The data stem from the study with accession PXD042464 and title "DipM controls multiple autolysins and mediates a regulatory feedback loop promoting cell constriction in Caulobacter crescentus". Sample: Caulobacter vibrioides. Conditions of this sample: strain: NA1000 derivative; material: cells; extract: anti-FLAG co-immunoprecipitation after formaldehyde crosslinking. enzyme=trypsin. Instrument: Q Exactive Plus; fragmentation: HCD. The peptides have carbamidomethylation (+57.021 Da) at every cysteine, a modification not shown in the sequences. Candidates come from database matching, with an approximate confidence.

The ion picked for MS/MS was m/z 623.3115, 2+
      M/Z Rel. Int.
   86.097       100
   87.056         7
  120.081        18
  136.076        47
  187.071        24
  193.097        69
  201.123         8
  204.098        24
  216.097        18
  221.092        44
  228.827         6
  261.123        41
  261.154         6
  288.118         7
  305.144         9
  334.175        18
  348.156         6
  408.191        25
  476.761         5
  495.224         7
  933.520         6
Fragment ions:
  204.098 y2
  305.144 y3
  221.092 b2
  334.175 b3
  187.071 y2-NH3
  288.118 y3-NH3
  193.097 a2
  201.123 LS internal
  216.097 TN internal
  261.123 PY internal
  348.156 SPY internal
  408.191 PYF internal
  495.224 SPYF internal
  86.097 imm(L/I)
  87.056 imm(N)
  120.081 imm(F)
  136.076 imm(Y)
Match: GYLSPYFITNA
Match probability: 75%
Also possible: something unlisted - 25%